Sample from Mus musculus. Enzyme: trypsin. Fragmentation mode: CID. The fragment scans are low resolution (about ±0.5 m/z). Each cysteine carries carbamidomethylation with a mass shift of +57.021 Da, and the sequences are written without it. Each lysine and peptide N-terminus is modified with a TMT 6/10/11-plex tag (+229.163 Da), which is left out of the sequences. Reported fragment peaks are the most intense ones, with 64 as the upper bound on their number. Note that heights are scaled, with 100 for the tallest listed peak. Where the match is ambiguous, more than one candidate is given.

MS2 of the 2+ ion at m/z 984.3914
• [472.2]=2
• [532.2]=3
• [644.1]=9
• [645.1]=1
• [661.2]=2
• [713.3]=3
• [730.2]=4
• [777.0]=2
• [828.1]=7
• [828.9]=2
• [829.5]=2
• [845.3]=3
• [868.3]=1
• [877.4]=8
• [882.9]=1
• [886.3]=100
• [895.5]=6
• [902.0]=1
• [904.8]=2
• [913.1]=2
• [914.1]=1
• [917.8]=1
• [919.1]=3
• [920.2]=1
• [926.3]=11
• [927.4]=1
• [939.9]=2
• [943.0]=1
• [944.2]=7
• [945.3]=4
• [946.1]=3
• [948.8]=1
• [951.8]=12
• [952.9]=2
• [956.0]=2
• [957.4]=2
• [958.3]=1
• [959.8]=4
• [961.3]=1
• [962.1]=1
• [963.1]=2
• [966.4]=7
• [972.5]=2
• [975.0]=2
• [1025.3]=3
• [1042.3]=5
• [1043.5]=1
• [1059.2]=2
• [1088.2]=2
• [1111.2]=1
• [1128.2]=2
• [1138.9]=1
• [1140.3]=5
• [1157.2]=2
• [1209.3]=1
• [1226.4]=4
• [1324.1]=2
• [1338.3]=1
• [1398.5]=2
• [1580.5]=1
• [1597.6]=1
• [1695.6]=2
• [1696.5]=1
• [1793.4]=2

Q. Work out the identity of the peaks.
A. 472.2 b2, 532.2 y4, 644.1 b4 or y5-17, 661.2 y5, 713.3 b5-98, 730.2 y6-98, 828.1 y6, 845.3 y7-98, 926.3 b6, 927.4 b7-98, 944.2 y8-98, 945.3 y8-98 M+1, 1025.3 b7, 1209.3 b9-98, 1226.4 y10-98, 1338.3 b10-98, 1580.5 b12-98, 1695.6 b13-98, 1696.5 b13-98 M+1

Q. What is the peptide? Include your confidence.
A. LEGDS[Phospho]DVDS[Phospho]ELEDR
Confidence: very strong, 99%
Alternative assignments: none in contention

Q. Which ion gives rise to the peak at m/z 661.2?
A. You are looking at y5 at m/z 661.2, which corresponds to the last 5 residues (ELEDR), charge 1+.